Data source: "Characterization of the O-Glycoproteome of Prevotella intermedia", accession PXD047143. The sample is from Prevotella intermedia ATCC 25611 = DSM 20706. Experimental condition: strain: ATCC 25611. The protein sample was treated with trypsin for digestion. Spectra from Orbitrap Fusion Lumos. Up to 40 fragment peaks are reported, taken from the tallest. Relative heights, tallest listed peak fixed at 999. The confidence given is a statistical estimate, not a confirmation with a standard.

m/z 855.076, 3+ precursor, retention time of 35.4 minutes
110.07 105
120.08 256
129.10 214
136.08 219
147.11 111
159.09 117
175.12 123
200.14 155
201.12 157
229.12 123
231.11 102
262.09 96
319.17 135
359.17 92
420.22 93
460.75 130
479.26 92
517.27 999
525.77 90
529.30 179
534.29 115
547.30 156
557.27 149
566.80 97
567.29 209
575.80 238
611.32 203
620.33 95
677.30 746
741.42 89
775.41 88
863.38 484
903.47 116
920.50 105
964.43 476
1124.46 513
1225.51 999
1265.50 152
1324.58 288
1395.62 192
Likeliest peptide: QKH(cam)LVEQFTAVTC(cam)TWC(cam)PTGSR (low, 40%); or QK(cam)HLVEQFTAVTC(cam)TWC(cam)PTGSR (very low, 30%); or anything else (very low, 30%)
The fragments leave the site open.
Measured neutral mass: 2562.206 Da
Ions assigned, assuming the first:
110.07 105 immonium H
120.08 256 b2-18^2+
129.10 214 ?
136.08 219 ?
147.11 111 ?
159.09 117 immonium W
175.12 123 y1
200.14 155 ?
201.12 157 int(VT)
229.12 123 int(VE)
231.11 102 ?
262.09 96 int(TC(cam))
319.17 135 y3
359.17 92 ?
420.22 93 y4
460.75 130 b7^2+
479.26 92 ?
517.27 999 y5
525.77 90 b8-17^2+
529.30 179 ?
534.29 115 b8^2+
547.30 156 b4-17
557.27 149 ?
566.80 97 ?
567.29 209 ?
575.80 238 b9-18^2+
611.32 203 b10-18^2+
620.33 95 b10^2+
677.30 746 y6
741.42 89 ?
775.41 88 b6-17
863.38 484 y7
903.47 116 b7-17
920.50 105 b7
964.43 476 y8
1124.46 513 y9
1225.51 999 y10
1265.50 152 ?
1324.58 288 y11
1395.62 192 y12